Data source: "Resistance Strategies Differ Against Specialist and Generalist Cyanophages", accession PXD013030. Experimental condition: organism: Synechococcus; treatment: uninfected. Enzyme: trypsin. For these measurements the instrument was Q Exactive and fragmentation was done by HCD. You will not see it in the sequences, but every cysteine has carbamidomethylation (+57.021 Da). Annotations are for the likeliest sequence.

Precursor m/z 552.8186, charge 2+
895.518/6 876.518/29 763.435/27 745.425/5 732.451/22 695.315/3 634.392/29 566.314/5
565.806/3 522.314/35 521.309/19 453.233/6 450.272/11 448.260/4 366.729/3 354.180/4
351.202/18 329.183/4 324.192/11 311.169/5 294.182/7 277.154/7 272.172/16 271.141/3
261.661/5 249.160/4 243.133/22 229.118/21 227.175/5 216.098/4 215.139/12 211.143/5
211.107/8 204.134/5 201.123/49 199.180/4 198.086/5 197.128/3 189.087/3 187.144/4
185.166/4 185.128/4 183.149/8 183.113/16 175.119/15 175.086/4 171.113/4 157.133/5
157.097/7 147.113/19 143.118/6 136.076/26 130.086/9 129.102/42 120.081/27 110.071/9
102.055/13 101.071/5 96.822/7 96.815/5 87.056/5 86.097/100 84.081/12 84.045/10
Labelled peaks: Imm-L/I = 86.097 | a2 = 201.123 | y1-H2O = 129.102 | y8 = 876.518 | y6 = 634.392 | Imm-F = 120.081 | y7 = 763.435 | int(LE) = 243.133 | b2 = 229.118 | y1 = 147.113 | y5 = 521.309 | y3 = 351.202 | a1 = 102.055 | Imm-K-NH3 = 84.081 | int(LE-CO) = 215.139 | b3-H2O = 324.192 | y4 = 450.272 | Imm-E-H2O = 84.045 | y1-NH3 = 130.086 | b2-H2O = 211.107 | y2-NH3 = 277.154 | y2 = 294.182 | int(VG) = 157.097 | int(AV-CO) = 143.118 | b4-H2O = 453.233 | y7-H2O = 745.425 | int(LA-CO) = 157.133 | b5-H2O = 566.314 | int(LA) = 185.128 | int(AV) = 171.113
ID: EVLELAVGFK
Certainty: very strong
Chemical formula: C52H85N11O15; Calculated monoisotopic mass: 1103.6227 Da; Intensity explained: 68%; Stretches of unproven order: E1-V2